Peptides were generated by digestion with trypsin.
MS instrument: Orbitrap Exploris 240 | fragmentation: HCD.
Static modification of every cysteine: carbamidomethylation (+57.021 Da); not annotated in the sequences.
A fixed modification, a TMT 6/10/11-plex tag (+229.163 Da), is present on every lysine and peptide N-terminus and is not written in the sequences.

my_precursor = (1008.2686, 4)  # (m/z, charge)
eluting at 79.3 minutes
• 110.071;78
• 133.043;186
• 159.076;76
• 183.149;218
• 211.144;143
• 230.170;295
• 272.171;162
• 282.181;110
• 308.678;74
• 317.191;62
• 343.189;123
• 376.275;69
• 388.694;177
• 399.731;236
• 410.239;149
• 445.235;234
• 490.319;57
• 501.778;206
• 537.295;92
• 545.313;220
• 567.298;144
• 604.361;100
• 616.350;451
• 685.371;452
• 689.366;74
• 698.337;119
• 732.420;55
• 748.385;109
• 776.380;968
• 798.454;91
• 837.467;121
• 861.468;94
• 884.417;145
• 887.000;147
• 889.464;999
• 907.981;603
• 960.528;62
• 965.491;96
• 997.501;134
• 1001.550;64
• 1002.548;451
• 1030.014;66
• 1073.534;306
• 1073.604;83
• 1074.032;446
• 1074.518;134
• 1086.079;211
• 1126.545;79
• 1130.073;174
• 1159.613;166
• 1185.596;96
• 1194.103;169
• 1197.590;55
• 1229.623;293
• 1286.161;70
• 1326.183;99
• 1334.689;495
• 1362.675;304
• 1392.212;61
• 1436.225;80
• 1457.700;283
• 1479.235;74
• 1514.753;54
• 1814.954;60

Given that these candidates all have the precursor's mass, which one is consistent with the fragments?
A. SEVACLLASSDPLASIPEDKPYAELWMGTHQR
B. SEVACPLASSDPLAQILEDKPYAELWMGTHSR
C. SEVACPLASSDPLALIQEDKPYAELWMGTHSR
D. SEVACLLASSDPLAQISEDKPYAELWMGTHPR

D, peptide SEVACLLASSDPLAQISEDKPYAELWMGTHPR. For the b and y ions, the match counts are 14 for A, 3 for B, 3 for C and 27 for D.

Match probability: 0.99
Interpreted peaks:
  110.071 H immonium
  133.043 C(cam) immonium
  159.076 internal AS
  183.149 internal PL-CO
  211.144 internal PL
  230.170 cleaved tag
  272.171 y2
  282.181 internal PLA
  410.239 internal PLAQ
  545.313 b3
  567.298 y5
  616.350 b4
  689.366 internal SEDK
  698.337 y6
  748.385 a5
  776.380 b5
  861.468 a6
  884.417 y7
  889.464 b6
  907.981 y13++
  965.491 y14++
  997.501 y8
  1002.548 b7
  1030.014 y15++
  1073.534 y16++
  1074.032 y16++ isotope
  1126.545 y9
  1130.073 y17++
  1185.596 y18-NH3++
  1194.103 y18++
  1197.590 y10
  1229.623 y19++
  1286.161 y20++
  1326.183 y21-NH3++
  1334.689 y21++
  1362.675 b11
  1392.212 y22++
  1457.700 y12
  1479.235 y24++
  1514.753 y25++
  1814.954 y13